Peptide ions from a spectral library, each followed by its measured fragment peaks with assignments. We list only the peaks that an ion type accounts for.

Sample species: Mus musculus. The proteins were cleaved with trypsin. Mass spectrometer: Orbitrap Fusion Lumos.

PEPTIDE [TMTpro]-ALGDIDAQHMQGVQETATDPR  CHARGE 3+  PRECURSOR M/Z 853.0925
110.071  0.17 "immonium H"
157.108  0.01 "y(1)-H2O"
158.092  0.03 "y(1)-NH3"
175.119  0.20 "y(1)"
229.118  0.01 "internal DI"
254.161  0.03 "y(2)-H2O"
255.145  0.10 "y(2)-NH3"
258.108  0.01 "internal QE"
269.106  0.03 "internal HM"
272.171  1.00 "y(2)"
285.155  0.01 "internal QGV"
286.139  0.01 "internal LGD"
305.214  0.03 "cleaved tag"
348.256  0.02 "a(1)"
376.251  0.09 "b(1)"
397.165  0.01 "internal QHM"
489.335  0.06 "b(2)"
546.357  0.01 "b(3)"
661.383  0.22 "b(4)"
774.466  0.04 "b(5)"
889.493  0.16 "b(6)"
917.431  0.01 "y(8)"
960.530  0.10 "b(7)"
1060.594  0.03 "a(8)"
1073.520  0.03 "y(10)"
1088.588  0.17 "b(8)"
1197.652  0.01 "a(9)"
1201.575  0.04 "y(11)"
1225.648  0.07 "b(9)"
1332.616  0.03 "y(12)"
1356.689  0.03 "b(10)"
1469.675  0.01 "y(13)"
1484.745  0.02 "b(11)"
1541.767  0.04 "b(12)"
1612.837  0.01 "a(13)"
1640.837  0.02 "b(13)"
Assignment confidence: near certain

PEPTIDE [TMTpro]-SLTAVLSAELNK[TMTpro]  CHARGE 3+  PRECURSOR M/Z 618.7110
159.076  0.06 "internal SA"
173.092  0.02 "internal TA"
183.112  0.07 "internal LS-H2O"
197.128  0.03 "internal LT-H2O"
201.087  0.06 "internal AE"
201.123  0.04 "internal LS"
213.159  0.02 "internal VL"
215.139  0.03 "internal LT"
225.123  0.02 "internal EL-H2O"
243.133  0.05 "internal EL"
288.119  0.05 "internal SAE"
305.214  0.19 "cleaved tag"
392.246  0.06 "b(1)"
451.319  0.48 "y(1)"
477.335  0.05 "a(2)"
487.319  0.06 "b(2)-H2O"
505.330  0.34 "b(2)"
548.336  0.07 "y(2)-NH3"
565.362  0.46 "y(2)"
588.366  0.13 "b(3)-H2O"
606.378  0.22 "b(3)"
659.404  0.30 "b(4)-H2O"
677.414  1.00 "b(4)"
678.446  0.17 "y(3)"
748.487  0.08 "a(5)"
776.482  0.91 "b(5)"
789.476  0.03 "y(4)-H2O"
807.489  0.09 "y(4)"
878.524  0.06 "y(5)"
889.566  0.11 "b(6)"
958.587  0.05 "b(7)-H2O"
965.557  0.04 "y(6)"
976.598  0.03 "b(7)"
1029.625  0.02 "b(8)-H2O"
1176.681  0.02 "b(9)"
Assignment confidence: near certain

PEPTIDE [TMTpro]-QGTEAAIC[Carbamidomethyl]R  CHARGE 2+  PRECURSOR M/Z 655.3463
112.087  0.15 "immonium R-NH3"
158.092  0.23 "y(1)-NH3"
175.119  1.00 "y(1)"
305.214  0.76 "cleaved tag"
318.123  0.54 "y(2)-NH3"
335.149  0.22 "y(2)"
405.277  0.20 "a(1)"
431.207  0.20 "y(3)-NH3"
433.272  0.21 "b(1)"
448.233  0.14 "y(3)"
490.293  0.14 "b(2)"
519.271  0.20 "y(4)"
590.307  0.82 "y(5)"
591.342  0.14 "b(3)"
719.350  0.16 "y(6)"
720.385  0.54 "b(4)"
791.421  0.57 "b(5)"
820.394  0.10 "y(7)"
862.457  0.60 "b(6)"
877.418  0.49 "y(8)"
975.543  0.11 "b(7)"
Assignment confidence: near certain